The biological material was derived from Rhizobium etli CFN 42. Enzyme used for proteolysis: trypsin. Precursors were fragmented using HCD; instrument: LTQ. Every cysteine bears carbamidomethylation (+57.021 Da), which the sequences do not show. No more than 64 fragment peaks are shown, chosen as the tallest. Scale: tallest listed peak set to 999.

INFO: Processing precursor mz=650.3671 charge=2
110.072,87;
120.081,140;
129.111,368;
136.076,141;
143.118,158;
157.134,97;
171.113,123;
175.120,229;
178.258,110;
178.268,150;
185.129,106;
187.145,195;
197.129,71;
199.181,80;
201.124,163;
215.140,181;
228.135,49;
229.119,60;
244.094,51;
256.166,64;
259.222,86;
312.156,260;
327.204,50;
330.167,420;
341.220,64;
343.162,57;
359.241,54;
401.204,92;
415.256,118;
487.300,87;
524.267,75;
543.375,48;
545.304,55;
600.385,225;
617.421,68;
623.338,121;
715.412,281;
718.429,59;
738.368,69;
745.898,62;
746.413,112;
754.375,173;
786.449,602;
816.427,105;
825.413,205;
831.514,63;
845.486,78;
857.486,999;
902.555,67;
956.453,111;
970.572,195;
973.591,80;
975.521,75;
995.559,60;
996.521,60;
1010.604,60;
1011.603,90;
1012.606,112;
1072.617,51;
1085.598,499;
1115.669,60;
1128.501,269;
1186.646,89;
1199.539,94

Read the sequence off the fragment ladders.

The precursor at m/z 650.3671 with charge 2+ has a neutral mass of 1298.720 Da.

Reading the y ions from the C-terminus, with water plus a proton (19.018) as the start:
y1 175.120: +156.102 = R
y3 359.241: +184.121 = a gap that could be A + L/I
y4 487.300: +128.059 = Q
y5 600.385: +113.085 = L/I
y6 715.412: +115.027 = D
y7 786.449: +71.037 = A
y8 857.486: +71.037 = A
y9 970.572: +113.086 = L/I
y10 1085.598: +115.026 = D
y11 1186.646: +101.048 = T
Going from the last y ion to the whole peptide (MH+): 113.08 = L/I

b-ion series, N-terminus onward, starting at 1.007 (a proton):
b2 215.140: +214.133 = a gap that could be L/I + T
b3 330.167: +115.027 = D

Sequence with mass gaps: LTDLAADLQ(184.121 Da)R. I and L are not distinguished.

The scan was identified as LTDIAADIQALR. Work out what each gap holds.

184.121: AL, 184.121 by calculation
The whole peptide comes to 1298.719 Da, against 1298.720 measured.

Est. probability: 0.99
Peak identities: 157.13 internal IA-CO | 175.12 y1+ | 185.13 internal IA | 187.15 a2+ | 197.13 b2-H2O+ | 201.12 internal DI-CO | 215.14 b2+ | 229.12 internal DI | 256.17 internal IAA | 312.16 b3-H2O+ | 330.17 b3+ | 359.24 y3+ | 401.20 internal TDIA | 487.30 y4+ | 600.39 y5+ | 715.41 y6+ | 786.45 y7+ | 857.49 y8+ | 970.57 y9+ | 1085.60 y10+ | 1186.65 y11+